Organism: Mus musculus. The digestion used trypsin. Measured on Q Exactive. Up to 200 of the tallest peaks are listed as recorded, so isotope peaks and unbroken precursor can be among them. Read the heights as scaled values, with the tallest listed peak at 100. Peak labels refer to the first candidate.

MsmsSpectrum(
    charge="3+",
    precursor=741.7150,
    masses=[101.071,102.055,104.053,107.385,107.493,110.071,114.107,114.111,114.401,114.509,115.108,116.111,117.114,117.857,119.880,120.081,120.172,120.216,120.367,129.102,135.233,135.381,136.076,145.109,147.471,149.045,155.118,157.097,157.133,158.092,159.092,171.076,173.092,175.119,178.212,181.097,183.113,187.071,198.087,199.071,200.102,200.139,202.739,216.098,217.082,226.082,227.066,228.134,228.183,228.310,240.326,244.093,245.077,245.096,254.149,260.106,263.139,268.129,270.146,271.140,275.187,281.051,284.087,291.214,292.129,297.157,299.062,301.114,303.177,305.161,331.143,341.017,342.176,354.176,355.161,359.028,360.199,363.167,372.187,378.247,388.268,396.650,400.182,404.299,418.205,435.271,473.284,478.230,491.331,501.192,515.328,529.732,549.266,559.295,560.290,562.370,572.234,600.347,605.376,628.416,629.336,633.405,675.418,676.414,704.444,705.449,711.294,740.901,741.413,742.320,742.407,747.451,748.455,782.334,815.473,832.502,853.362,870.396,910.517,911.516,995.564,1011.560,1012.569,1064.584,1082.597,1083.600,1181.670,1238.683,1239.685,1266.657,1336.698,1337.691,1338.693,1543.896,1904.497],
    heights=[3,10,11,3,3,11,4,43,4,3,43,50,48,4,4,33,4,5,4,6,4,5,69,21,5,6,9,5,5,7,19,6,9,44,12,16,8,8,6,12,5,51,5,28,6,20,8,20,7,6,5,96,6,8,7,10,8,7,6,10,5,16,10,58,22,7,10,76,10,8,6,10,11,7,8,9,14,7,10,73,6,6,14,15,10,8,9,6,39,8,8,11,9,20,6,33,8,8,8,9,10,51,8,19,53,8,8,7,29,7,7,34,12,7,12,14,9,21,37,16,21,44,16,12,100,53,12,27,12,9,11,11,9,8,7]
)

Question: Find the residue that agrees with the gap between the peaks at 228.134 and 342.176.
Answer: They sit 114.042 apart, and that matches asparagine (N) (residue mass 114.043).

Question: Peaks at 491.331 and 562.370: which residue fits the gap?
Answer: Here the gap is 71.039, a match for alanine (A) with its residue mass of 71.037.

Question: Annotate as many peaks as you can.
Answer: 291.21 [y1 +K(itraq4)] | 378.25 [y2 +S] | 491.33 [y3 +L] | 562.37 [y4 +A] | 633.41 [y5 +A] | 704.44 [y6 +A] | 832.50 [y7 +Q] | 995.56 [y8 +Y] | 228.13 [b2 +NI] | 342.18 [b3 +N] | 870.40 [b9] | 815.47 [y7-17] | 1336.70 [y12-17] | 711.29 [b7-17] | 782.33 [b8-17] | 853.36 [b9-17] | 200.14 [a2] | 260.11 [AMG internal] | 271.14 [QAA internal] | 301.11 [NAD internal] | 331.14 [AAMG internal] | 363.17 [YQA internal] | 101.07 [Imm-Q] | 102.06 [Imm-E] | 104.05 [Imm-M] | 136.08 [Imm-Y] | 145.11 [tag ion] | 114.11 [reporter ion] | 114.11 [reporter ion] | 115.11 [reporter ion] | 116.11 [reporter ion] | 117.11 [reporter ion] | 705.45 [y6+i] | 1337.69 [y12-17+i] | 1338.69 [y12-17+2i]

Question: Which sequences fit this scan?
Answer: {"NINADEAAAMGAVYQAAALSK(itraq4)": 0.99}

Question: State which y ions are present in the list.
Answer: y1, y2, y3, y4, y5, y6, y7 and y8.

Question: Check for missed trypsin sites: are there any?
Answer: Count: 0.